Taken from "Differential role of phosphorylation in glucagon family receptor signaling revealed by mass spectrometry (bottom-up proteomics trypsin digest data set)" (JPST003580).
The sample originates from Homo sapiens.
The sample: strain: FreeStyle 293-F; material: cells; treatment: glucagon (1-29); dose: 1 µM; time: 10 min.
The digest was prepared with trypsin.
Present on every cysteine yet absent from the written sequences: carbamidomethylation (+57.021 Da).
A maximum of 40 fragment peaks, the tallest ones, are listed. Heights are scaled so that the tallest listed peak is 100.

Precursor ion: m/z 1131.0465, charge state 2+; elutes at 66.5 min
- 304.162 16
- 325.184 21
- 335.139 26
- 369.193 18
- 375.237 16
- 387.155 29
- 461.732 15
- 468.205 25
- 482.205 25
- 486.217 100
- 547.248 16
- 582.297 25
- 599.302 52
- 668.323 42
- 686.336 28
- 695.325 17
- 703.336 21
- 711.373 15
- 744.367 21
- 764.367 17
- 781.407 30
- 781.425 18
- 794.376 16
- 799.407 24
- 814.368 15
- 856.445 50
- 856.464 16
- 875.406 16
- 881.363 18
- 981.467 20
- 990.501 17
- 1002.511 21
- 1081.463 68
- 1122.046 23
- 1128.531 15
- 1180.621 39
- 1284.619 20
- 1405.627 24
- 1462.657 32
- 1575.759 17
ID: EEQVISLGPQVAEGENVFGVC, near certain
Modified residues: only the fixed ones
Molecular formula: C97H153N25O35S
Theoretical neutral mass: 2260.0682 Da
Bond coverage: 10 of 20
Protein's organism: Homo sapiens
Termini: one end was not made by the enzyme
Order not shown by the fragments: E1-Q3, P9-V11, A12-E15, N16-V17, G19-C21
Annotation: {"int(PQV)": 325.184, "y3": 335.139, "b3": 387.155, "b4-H2O": 468.205, "y4": 482.205, "b4": 486.217, "b5": 599.302, "b6-H2O": 668.323, "b6": 686.336, "y6": 695.325, "b7-H2O": 781.407, "b7": 799.407, "b8": 856.445, "y10": 1081.463, "parent-H2O 2+": 1122.046, "b11": 1180.621, "y13": 1405.627, "y14": 1462.657, "y15": 1575.759}